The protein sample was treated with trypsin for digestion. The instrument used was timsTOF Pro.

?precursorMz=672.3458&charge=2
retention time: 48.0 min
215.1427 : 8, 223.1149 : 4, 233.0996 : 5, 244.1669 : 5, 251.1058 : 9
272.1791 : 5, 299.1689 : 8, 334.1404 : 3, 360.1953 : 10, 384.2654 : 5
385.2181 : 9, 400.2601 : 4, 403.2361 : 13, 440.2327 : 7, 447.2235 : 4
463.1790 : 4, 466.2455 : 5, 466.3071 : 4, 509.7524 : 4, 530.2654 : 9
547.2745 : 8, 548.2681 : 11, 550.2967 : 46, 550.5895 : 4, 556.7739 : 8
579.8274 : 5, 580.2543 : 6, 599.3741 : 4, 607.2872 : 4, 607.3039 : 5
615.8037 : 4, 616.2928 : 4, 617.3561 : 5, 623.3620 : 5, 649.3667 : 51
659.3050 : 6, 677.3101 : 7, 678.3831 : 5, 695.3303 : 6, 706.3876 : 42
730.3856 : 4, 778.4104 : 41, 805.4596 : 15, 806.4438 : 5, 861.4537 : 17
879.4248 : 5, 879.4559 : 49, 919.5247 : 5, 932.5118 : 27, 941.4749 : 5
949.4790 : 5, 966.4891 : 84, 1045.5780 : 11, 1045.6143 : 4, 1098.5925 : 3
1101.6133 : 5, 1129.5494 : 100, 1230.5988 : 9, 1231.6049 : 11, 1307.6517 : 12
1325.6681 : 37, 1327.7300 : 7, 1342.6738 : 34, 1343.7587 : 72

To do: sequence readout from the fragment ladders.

For the precursor at m/z 672.3458 in charge state 2+, the neutral mass is 1342.677 Da.

y series, C-terminal end first, starting from the mass of water plus a proton (19.018):
y? 550.2967: +531.2789 = residues not identified by this step
y? 649.3667: +99.0700 = V
y? 778.4104: +129.0437 = E
y? 879.4559: +101.0455 = T
y? 966.4891: +87.0332 = S
y? 1129.5494: +163.0603 = Y
y? 1230.5988: +101.0494 = T
Interval from the last y ion to the full peptide (MH+): 113.09 = L/I

Putting the steps together: LTYSTEV[531.2789]. This is not a full sequence. L = Leu or Ile.

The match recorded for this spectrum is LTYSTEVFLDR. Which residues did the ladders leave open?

- FLDR: calculated 531.281, observed 531.2789
Peptide mass: 1342.677 Da (calculated).

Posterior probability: 99%
Explained peaks:
| m/z | ion |
|---|---|
| 360.20 | b3-H2O |
| 385.22 | y3-H2O |
| 440.23 | y7^2+ |
| 447.22 | b4-H2O |
| 548.27 | b5-H2O |
| 550.30 | y4 |
| 607.29 | y10-NH3^2+ |
| 615.80 | y10^2+ |
| 649.37 | y5 |
| 677.31 | b6-H2O |
| 695.33 | b6 |
| 778.41 | y6 |
| 861.45 | y7-H2O |
| 879.46 | y7 |
| 966.49 | y8 |
| 1129.55 | y9 |
| 1230.60 | y10 |
| 1231.60 | y10 isotope |